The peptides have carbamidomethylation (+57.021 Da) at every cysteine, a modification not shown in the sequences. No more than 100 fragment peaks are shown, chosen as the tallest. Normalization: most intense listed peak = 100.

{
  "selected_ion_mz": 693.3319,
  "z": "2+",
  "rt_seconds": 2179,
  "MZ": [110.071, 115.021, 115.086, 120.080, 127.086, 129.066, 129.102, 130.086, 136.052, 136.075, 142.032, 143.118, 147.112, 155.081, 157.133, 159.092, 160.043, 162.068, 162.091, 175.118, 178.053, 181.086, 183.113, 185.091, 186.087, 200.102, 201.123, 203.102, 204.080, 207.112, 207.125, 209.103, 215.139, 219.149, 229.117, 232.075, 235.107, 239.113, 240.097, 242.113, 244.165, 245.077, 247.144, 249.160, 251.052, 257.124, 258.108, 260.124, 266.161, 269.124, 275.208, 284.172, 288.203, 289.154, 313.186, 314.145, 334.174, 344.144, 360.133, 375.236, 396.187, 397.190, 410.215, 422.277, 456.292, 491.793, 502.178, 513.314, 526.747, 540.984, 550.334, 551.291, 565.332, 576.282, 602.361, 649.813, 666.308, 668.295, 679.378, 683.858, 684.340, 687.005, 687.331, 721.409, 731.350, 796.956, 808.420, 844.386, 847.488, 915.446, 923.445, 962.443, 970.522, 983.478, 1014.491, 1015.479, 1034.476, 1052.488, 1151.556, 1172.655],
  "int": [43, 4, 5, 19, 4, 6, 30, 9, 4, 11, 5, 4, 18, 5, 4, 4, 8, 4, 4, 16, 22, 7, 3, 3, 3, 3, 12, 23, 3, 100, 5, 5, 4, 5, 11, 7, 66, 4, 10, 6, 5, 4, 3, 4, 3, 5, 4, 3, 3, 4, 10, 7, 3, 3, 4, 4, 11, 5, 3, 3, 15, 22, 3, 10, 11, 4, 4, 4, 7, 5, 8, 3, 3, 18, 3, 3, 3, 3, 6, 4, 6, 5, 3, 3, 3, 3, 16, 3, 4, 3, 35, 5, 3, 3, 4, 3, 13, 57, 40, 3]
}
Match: SFVEDEEQFKK 99%
Modifications: none | Theoretical neutral mass: 1384.6511 Da | Precursor mass error: -1.3 ppm | Matched intensity: 56% | Bonds covered: 10 of 10 | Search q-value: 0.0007 | Species: Brassica napus | Precursor neutral mass: 1384.649 Da
Peak annotations:
120.080 → imm(F)
129.102 → y1-H2O
130.086 → y1-NH3
147.112 → y1
201.123 → int VE-CO
207.112 → a2
219.149 → int FV-CO
229.117 → int VE
235.107 → b2
240.097 → int EQ-H2O
245.077 → int ED
247.144 → int FV
258.108 → int EQ
275.208 → y2
334.174 → b3
344.144 → int VED
422.277 → y3
502.178 → int DEEQ
526.747 → y8++
550.334 → y4
576.282 → y9++
649.813 → y10++
679.378 → y5
808.420 → y6
923.445 → y7
1034.476 → y8-H2O
1052.488 → y8
1151.556 → y9

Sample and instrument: The study tests bulk oilseed protein isolates from rapeseed, cottonseed and soybean as cheap replacements for recombinant albumin in serum-free media for bovine muscle stem cells. The isolates were characterized by shotgun proteomics to relate their protein composition to their function in culture. Sample details: organism: Brassica napus; material: rapeseed protein isolate; extract: alkaline extraction, acid precipitation, soluble at pH 7.2, ultrafiltration 3 kDa. The digesting enzyme was trypsin. Instrument: Orbitrap Exploris 480; fragmentation: HCD.